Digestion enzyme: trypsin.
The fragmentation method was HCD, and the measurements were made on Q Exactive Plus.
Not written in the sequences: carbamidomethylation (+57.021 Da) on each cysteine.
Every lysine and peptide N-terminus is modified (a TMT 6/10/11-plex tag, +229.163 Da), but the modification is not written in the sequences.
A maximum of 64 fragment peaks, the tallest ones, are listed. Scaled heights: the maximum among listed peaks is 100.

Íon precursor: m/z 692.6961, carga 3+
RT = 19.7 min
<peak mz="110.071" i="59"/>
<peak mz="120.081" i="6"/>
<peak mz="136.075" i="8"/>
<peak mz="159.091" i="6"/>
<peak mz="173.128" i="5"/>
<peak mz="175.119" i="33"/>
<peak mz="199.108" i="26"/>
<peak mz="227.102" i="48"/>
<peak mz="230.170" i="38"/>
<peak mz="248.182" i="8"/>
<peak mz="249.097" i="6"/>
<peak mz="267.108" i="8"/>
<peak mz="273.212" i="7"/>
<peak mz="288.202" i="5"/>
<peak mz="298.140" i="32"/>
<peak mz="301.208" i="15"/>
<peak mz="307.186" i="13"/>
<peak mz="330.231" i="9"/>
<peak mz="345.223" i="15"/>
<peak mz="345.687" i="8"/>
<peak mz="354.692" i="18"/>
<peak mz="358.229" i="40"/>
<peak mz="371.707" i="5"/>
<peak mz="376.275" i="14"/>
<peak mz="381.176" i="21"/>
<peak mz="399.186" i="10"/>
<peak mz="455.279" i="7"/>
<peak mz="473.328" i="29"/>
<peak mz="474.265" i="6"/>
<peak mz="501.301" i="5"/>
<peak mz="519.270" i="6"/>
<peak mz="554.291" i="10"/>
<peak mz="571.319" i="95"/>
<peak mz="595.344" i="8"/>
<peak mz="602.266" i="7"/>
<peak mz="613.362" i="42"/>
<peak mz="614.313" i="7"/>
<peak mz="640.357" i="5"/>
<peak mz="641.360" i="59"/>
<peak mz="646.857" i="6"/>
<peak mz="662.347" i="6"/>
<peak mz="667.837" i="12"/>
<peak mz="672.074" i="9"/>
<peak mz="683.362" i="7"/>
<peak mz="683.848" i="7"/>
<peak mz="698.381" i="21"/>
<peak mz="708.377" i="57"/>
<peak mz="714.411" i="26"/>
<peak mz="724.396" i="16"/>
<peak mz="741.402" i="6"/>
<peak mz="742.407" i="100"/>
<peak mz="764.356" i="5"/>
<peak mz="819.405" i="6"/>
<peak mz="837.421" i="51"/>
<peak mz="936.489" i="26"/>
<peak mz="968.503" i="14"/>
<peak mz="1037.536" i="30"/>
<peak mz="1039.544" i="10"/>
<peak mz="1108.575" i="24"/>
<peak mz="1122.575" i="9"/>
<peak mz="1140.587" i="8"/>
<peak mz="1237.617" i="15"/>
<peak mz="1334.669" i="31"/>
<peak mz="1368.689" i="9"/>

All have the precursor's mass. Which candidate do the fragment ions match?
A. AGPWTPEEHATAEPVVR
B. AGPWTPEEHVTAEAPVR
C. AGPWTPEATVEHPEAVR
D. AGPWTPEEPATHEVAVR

Option C, AGPWTPEATVEHPEAVR. A count of matched b and y ions gives 11 for A, 12 for B, 23 for C and 12 for D.

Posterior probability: 0.99
Fragment annotation: y1+ at 175.12, y3+ at 345.22, y4+ at 474.27, y5+ at 571.32, y6+ at 708.38, y6++ at 354.69, y7+ at 837.42, y8+ at 936.49, y9+ at 1037.54, y9++ at 519.27, y10+ at 1108.58, y11+ at 1237.62, y12+ at 1334.67, y12++ at 667.84, b1+ at 301.21, b2+ at 358.23, b3+ at 455.28, b4+ at 641.36, b5+ at 742.41, b7+ at 968.50, b8+ at 1039.54, b9+ at 1140.59, b11+ at 1368.69, y5-NH3+ at 554.29, y6-H2O++ at 345.69, y7-H2O+ at 819.41, b5-H2O+ at 724.40, b9-H2O+ at 1122.58, a1+ at 273.21, a2+ at 330.23, a4+ at 613.36, a5+ at 714.41, internal TP at 199.11, internal PE at 227.10, internal EH-H2O at 249.10, internal EH at 267.11, internal PEA at 298.14, internal TPEA at 399.19, imm(H) at 110.07, imm(W) at 159.09, tag ion at 230.17